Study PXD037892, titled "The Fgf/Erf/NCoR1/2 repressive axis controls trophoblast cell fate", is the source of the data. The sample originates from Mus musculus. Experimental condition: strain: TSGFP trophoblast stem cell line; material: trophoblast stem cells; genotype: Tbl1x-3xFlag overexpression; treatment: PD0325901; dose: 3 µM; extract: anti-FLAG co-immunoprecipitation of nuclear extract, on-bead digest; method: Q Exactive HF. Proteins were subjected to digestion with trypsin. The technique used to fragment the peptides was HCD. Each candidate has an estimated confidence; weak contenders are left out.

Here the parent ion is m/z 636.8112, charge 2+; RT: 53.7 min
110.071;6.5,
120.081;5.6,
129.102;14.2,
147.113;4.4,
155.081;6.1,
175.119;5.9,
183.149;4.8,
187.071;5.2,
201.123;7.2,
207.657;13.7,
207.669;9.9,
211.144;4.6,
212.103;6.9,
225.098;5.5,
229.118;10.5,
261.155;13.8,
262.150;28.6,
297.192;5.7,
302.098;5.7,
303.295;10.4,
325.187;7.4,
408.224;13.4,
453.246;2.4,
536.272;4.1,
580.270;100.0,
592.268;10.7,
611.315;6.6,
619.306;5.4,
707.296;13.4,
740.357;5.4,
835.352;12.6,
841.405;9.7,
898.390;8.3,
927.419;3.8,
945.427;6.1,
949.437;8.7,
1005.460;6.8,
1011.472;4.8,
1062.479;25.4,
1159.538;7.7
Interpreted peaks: 175.119 (y1 +R) | 262.150 (y2 +S) | 592.268 (y5 +SQD) | 707.296 (y6 +D) | 835.352 (y7 +Q) | 1005.460 (y9 +GL) | 1062.479 (y10 +G) | 1159.538 (y11 +P) | 580.270 (y11++) | 211.144 (b2 +IP) | 325.187 (b4 +GG) | 1011.472 (b10) | 183.149 (a2) | 297.192 (a4) | 155.081 (int PG) | 212.103 (int PGG) | 453.246 (int PGGLQ)
Sequence: IPGGLQDSQDSR
Estimated confidence: 0.99
PTMs: none | Molecular formula: C51H85N17O21 | Error: -2.2 ppm | Taxon: Mus musculus | Neutral mass: 1271.608 Da | Residues whose order the peaks leave open: S8-D10